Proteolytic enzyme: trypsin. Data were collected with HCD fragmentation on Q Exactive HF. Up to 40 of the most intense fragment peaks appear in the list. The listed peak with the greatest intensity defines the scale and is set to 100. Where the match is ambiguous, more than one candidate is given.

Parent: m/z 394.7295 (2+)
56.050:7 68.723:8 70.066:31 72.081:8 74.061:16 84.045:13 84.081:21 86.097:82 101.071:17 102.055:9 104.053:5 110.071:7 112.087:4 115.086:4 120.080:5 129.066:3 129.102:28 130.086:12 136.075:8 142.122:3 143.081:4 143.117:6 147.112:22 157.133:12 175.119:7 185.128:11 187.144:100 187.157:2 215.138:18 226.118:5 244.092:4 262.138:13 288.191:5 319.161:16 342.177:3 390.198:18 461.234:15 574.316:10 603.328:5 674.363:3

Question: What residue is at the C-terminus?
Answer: Lysine, K.

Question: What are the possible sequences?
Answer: TLLAAGDK
Est. probability: 0.99

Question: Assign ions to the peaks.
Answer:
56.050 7 n/a
68.723 8 n/a
70.066 31 n/a
72.081 8 n/a
74.061 16 a1
84.045 13 n/a
84.081 21 imm K-NH3
86.097 82 imm L/I
101.071 17 int(AG-CO)
102.055 9 n/a
104.053 5 n/a
110.071 7 n/a
112.087 4 n/a
115.086 4 int(AA-CO)
120.080 5 n/a
129.066 3 int(AG)
129.102 28 y1-H2O
130.086 12 y1-NH3
136.075 8 n/a
142.122 3 n/a
143.081 4 int(AA)
143.117 6 n/a
147.112 22 y1
157.133 12 int(LA-CO)
175.119 7 n/a
185.128 11 int(LA)
187.144 100 a2
187.157 2 n/a
215.138 18 b2
226.118 5 n/a
244.092 4 int(AGD)
262.138 13 y2
288.191 5 n/a
319.161 16 y3
342.177 3 n/a
390.198 18 y4
461.234 15 y5
574.316 10 y6
603.328 5 n/a
674.363 3 n/a

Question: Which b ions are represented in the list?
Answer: b2.

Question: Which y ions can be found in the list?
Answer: y1, y2, y3, y4, y5 and y6.

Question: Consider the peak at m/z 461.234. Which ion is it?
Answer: Peak m/z 461.234 -> y5: the last 5 residues (AAGDK), charge 1+.

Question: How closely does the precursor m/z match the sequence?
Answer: Since the calculated m/z is 394.7293, the error works out to +0.6 ppm.